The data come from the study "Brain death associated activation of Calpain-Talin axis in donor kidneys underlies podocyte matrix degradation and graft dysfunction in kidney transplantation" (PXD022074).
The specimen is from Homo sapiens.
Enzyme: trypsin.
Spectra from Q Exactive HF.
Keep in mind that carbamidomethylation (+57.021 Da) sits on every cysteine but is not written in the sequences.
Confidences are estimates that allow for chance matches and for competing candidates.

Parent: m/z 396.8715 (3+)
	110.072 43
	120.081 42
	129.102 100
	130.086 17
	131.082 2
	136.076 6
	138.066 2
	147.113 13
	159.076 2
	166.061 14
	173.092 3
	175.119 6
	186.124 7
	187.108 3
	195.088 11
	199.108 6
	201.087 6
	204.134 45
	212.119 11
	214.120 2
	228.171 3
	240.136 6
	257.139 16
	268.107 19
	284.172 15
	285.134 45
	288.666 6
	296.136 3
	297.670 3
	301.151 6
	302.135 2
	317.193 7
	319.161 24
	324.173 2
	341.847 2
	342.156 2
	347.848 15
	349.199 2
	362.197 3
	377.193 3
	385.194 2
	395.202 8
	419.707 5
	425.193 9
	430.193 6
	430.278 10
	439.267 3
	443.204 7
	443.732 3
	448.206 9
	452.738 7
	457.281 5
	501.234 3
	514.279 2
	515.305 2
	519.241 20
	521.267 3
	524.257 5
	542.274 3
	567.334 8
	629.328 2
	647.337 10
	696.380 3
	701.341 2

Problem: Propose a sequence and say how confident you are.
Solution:
#1 FHGTVKAEN[Deamidated]GK (high, 99%)

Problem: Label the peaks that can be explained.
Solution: y1-H2O at 129.102; b2 at 285.134; y2 at 204.134; imm H at 110.072; imm F at 120.081; y3 at 319.161; y5 at 519.241; y1-NH3 at 130.086; a2 at 257.139; y10+++ at 347.848; y1 at 147.113; int HG at 195.088; y6 at 647.337; y4 at 448.206; b4-H2O at 425.193; int HGTV at 395.202; b4 at 443.204; y9++ at 452.738; y2-H2O at 186.124; y3-H2O at 301.151; y4-H2O at 430.193; int AE at 201.087; b5-H2O at 524.257; b5 at 542.274; int HGT at 296.136; y10++ at 521.267; y9-H2O++ at 443.732; y2-NH3 at 187.108; int VK at 228.171; y5-H2O at 501.234; int AE-CO at 173.092; b7-H2O++ at 362.197; y6-H2O at 629.328; int GT at 159.076; b3 at 342.156; a5 at 514.279; y3-NH3 at 302.135; int GT-CO at 131.082; y6++ at 324.173